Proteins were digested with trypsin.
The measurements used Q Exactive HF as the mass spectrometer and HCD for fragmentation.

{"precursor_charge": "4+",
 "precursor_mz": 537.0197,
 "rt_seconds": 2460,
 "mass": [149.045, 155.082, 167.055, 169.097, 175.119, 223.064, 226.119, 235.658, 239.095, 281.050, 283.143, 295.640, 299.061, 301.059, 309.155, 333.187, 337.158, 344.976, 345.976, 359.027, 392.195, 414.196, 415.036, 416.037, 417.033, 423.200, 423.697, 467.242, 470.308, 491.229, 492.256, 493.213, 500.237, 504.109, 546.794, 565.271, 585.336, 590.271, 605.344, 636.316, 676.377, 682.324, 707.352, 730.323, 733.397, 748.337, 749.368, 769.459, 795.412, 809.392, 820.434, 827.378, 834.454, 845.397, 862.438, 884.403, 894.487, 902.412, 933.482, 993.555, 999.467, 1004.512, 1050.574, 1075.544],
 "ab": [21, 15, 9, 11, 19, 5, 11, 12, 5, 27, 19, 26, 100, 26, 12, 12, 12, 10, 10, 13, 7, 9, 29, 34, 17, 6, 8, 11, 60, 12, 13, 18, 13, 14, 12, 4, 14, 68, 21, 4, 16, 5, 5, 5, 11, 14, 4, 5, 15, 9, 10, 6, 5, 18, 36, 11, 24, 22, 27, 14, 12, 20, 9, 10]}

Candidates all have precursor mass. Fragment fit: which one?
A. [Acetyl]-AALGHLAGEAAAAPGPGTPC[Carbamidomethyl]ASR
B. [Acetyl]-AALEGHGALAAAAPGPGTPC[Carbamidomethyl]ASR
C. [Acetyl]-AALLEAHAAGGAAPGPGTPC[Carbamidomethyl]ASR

The answer is [Acetyl]-AALGHLAGEAAAAPGPGTPC[Carbamidomethyl]ASR, option A. In terms of matched b and y ions, the counts are 20 for A, 17 for B and 13 for C.

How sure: confident, 99%
Annotated peaks:
  155.082 internal-PG
  169.097 internal-AP
  175.119 y1
  226.119 internal-APG
  295.640 y5++
  309.155 internal-PGPG
  333.187 y3
  337.158 y6-H2O++
  414.196 y8-H2O++
  423.200 y8++
  467.242 b10++
  491.229 y10-H2O++
  492.256 b5
  493.213 y4
  500.237 y10++
  590.271 y5
  605.344 b6
  676.377 b7
  730.323 y7-H2O
  733.397 b8
  748.337 y7
  827.378 y8-H2O
  845.397 y8
  862.438 b9
  884.403 y9-H2O
  902.412 y9
  933.482 b10
  999.467 y10
  1004.512 b11
  1075.544 b12